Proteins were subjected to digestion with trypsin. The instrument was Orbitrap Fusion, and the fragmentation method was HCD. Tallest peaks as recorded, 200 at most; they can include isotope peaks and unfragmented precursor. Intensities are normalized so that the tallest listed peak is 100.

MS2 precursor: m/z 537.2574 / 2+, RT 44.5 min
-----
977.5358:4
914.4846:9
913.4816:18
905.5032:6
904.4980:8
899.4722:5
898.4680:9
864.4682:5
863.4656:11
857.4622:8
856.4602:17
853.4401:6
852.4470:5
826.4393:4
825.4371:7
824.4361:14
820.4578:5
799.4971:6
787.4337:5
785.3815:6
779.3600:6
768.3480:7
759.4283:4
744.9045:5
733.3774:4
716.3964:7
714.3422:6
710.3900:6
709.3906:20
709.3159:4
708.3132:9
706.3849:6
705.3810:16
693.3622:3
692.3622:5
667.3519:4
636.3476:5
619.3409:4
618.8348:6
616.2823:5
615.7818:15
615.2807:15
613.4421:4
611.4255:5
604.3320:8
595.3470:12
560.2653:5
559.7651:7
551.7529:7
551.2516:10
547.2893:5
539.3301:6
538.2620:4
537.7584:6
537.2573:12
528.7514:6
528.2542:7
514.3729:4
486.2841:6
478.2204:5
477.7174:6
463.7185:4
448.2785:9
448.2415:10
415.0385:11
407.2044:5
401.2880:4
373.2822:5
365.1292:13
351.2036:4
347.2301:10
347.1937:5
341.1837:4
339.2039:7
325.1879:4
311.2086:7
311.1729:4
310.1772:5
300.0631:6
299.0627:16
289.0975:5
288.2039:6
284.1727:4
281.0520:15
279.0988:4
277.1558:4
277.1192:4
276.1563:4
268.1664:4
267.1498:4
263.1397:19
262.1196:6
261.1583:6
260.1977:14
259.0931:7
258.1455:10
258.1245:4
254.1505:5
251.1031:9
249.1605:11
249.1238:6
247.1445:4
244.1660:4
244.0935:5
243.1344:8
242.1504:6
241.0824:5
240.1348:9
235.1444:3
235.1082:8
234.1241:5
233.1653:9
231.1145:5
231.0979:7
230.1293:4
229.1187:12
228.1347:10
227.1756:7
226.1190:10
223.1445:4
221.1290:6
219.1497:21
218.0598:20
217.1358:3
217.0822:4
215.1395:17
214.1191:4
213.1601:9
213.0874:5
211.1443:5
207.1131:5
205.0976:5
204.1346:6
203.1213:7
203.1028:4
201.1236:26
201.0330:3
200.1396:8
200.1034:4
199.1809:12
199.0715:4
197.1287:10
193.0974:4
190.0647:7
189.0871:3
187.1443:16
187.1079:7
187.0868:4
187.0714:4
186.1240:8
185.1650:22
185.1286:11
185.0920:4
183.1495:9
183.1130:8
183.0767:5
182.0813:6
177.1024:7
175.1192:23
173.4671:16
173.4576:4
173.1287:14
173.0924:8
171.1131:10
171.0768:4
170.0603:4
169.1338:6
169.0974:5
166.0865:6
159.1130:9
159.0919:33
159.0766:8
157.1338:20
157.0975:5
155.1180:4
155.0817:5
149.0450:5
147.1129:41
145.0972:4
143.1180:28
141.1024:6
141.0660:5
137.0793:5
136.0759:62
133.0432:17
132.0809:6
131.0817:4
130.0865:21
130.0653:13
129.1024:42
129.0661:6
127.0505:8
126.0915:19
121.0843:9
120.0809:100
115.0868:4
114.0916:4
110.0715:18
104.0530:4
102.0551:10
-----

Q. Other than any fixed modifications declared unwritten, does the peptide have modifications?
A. Yes, namely carbamidomethylation on C1.

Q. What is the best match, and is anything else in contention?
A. C[Carbamidomethyl]GFNFTSLK 0.99

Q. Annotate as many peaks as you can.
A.
m/z 120.0809: imm. F
m/z 121.0843: imm. F iso1
m/z 129.1024: y1-H2O
m/z 130.0865: y1-NH3
m/z 133.0432: a1
m/z 147.1129: y1
m/z 190.0647: a2
m/z 218.0598: b2
m/z 260.1977: y2
m/z 347.2301: y3
m/z 365.1292: b3
m/z 448.2415: y8-H2O²⁺
m/z 448.2785: y4
m/z 528.2542: precursor-H2O²⁺
m/z 528.7514: precursor-H2O²⁺ iso1
m/z 537.2573: precursor²⁺
m/z 537.7584: precursor²⁺ iso1
m/z 538.2620: precursor²⁺ iso2
m/z 595.3470: y5
m/z 692.3622: y6-NH3
m/z 693.3622: y6-NH3 iso1
m/z 709.3906: y6
m/z 710.3900: y6 iso1
m/z 856.4602: y7
m/z 857.4622: y7 iso1
m/z 913.4816: y8
m/z 914.4846: y8 iso1